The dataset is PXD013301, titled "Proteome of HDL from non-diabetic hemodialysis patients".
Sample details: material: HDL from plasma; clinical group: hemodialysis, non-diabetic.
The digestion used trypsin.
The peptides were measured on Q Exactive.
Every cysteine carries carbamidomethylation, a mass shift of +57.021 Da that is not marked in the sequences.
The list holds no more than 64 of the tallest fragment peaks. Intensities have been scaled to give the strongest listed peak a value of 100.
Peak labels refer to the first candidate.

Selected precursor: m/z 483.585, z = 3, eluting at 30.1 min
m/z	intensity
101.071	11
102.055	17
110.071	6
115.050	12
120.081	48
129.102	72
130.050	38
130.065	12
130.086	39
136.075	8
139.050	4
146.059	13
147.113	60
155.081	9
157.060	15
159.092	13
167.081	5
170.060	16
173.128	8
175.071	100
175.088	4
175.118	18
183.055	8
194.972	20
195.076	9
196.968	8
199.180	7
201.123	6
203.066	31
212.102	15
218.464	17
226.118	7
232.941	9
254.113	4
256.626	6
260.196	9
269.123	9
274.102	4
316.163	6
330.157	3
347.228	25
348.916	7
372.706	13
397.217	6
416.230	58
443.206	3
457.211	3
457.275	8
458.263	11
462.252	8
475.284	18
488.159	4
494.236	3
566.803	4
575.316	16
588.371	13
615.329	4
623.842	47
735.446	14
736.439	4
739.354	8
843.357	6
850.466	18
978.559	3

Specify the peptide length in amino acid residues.
13 amino acid residues.

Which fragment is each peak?
101.071 immonium Q, 120.081 immonium F, 129.102 y_1-18, 130.086 y_1-17, 147.113 y_1, 155.081 int PG, 173.128 int SL-28, 175.071 a_2, 201.123 int SL, 203.066 b_2, 260.196 y_2, 269.123 int PGN, 347.228 y_3, 397.217 int PGNK, 416.230 y_11^3, 457.275 y_4-18, 458.263 y_4-17, 475.284 y_4, 566.803 y_10-17^2, 575.316 y_10^2, 588.371 y_5, 615.329 y_11-17^2, 623.842 y_11^2, 735.446 y_6, 843.357 b_8-18, 850.466 y_7, 978.559 y_8

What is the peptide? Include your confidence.
DSPGNKDFLQSLK
Probability: 0.99